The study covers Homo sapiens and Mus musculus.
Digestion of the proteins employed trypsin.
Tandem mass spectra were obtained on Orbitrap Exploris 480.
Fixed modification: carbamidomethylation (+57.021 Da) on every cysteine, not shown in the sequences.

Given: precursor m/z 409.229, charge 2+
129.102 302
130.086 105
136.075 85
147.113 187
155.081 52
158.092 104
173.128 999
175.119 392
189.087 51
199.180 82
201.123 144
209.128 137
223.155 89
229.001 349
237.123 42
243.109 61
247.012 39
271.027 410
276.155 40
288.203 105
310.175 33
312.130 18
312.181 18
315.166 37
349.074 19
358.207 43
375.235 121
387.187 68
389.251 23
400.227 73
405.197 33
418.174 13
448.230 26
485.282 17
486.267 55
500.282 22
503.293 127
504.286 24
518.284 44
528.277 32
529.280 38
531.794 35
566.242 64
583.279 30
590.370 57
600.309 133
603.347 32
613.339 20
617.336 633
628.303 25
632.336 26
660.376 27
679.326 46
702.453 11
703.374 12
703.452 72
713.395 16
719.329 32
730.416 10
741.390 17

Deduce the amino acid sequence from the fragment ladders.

Precursor m/z 409.229, charge 2+, neutral mass 816.443 Da.

The y series is read from the C-terminus and starts from water plus a proton (19.018):
y1 175.119: +156.101 = R
y2 288.203: +113.084 = L/I
y3 375.235: +87.032 = S
y4 503.293: +128.058 = Q
y5 617.336: +114.043 = N
y6 730.416: +113.080 = L/I
The last y ion falls 87.03 short of MH+, which corresponds to S

Reading from the N-terminal end, the b series starts at a proton (1.007):
b2 201.123: +200.116 = a mass that would fit L/I + S, or T + V
b3 315.166: +114.043 = N

The assignment is SLNQSLR, and calculation gives its mass as 816.445 Da. Note that the steps do not separate L from I.

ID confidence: very strong
Ion assignments:
173.128	a2
617.336	y5
175.119	y1
201.123	b2
600.309	y5-NH3
503.293	y4
375.235	y3
288.203	y2
158.092	y1-NH3
400.227	precursor-H2O²⁺
243.109	internal NQ
486.267	y4-NH3
358.207	y3-NH3
315.166	b3
485.282	y4-H2O
713.395	y6-NH3
730.416	y6